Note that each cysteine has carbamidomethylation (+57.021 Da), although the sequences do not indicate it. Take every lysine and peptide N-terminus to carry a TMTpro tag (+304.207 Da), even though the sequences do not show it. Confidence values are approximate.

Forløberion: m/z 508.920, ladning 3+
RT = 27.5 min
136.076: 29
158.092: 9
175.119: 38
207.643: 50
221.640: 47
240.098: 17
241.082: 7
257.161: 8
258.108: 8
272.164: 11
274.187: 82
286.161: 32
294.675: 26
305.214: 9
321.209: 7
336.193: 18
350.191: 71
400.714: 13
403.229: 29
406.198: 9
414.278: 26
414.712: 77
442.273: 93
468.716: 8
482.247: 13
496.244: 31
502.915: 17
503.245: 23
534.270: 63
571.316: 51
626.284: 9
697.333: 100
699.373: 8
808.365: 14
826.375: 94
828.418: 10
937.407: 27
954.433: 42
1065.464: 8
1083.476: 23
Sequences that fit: {"HEQEYMEVR": "99%"}
Modifications: only the fixed ones
Explained intensity: 88%
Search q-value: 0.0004
From protein: Transmembrane emp24 domain-containing protein 2 (Tmed2, Q9R0Q3)
Residues: 146-154
Stretches of unproven order: none
Peak annotations: 175.12 y1, 274.19 y2, 403.23 y3, 534.27 y4, 697.33 y5, 826.38 y6, 954.43 y7, 1083.48 y8, 442.27 b1, 221.64 b1++, 571.32 b2, 286.16 b2++, 699.37 b3, 350.19 b3++, 828.42 b4, 414.71 b4++, 496.24 b5++, 626.28 b7++, 158.09 y1-NH3, 257.16 y2-NH3, 808.37 y6-H2O, 937.41 y7-NH3, 468.72 y7-H2O++, 1065.46 y8-H2O, 406.20 b4-NH3++, 414.28 a1, 502.92 parent-H2O+++, 503.25 parent-NH3+++, 240.10 int. EQ-H2O, 258.11 int. EQ, 136.08 Imm-Y, 305.21 tag ion

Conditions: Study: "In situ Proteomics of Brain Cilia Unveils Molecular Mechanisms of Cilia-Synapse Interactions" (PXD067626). The sample was obtained from Mus musculus. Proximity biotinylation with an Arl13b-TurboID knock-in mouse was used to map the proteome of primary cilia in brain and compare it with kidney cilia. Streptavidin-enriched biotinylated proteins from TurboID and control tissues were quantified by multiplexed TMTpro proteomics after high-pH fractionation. Protease for the digest: trypsin. Acquired with HCD fragmentation.